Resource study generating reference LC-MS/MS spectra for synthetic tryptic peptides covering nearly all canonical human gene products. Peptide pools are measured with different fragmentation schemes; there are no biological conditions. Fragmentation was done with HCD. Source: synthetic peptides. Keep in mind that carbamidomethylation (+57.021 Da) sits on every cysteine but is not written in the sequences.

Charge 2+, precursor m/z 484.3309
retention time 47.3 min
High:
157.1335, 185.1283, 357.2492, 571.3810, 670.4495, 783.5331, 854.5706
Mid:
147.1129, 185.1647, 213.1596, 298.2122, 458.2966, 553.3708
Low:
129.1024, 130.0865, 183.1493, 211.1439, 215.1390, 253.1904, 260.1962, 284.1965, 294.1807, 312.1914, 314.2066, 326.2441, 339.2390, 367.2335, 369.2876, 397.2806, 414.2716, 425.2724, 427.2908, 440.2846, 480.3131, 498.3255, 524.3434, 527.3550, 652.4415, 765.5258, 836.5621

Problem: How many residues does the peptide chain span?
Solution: Its length is 9 residues.

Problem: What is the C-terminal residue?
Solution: K (lysine).

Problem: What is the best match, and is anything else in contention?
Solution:
- IALVLTPLK	99%

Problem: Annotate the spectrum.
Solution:
147.1129 → y1
260.1962 → y2
357.2492 → y3
458.2966 → y4
571.3810 → y5
670.4495 → y6
783.5331 → y7
854.5706 → y8
185.1283 → b2
298.2122 → b3
397.2806 → b4
129.1024 → y1-H2O
130.0865 → y1-NH3
339.2390 → y3-H2O
440.2846 → y4-H2O
553.3708 → y5-H2O
652.4415 → y6-H2O
765.5258 → y7-H2O
836.5621 → y8-H2O
157.1335 → a2
369.2876 → a4
183.1493 → internal PL-CO
185.1647 → internal LV-CO
211.1439 → internal PL
213.1596 → internal LV
215.1390 → internal LT
284.1965 → internal ALV
294.1807 → internal LTP-H2O
312.1914 → internal LTP
314.2066 → internal VLT
326.2441 → internal LVL
425.2724 → internal LTPL
427.2908 → internal LVLT

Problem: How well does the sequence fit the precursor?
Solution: The calculated m/z equals 484.3312; accordingly, the error equals -0.5 ppm.

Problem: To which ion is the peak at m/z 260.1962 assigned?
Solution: The ion observed at m/z 260.1962 is y2. It represents the last 2 residues (LK), charge 1+.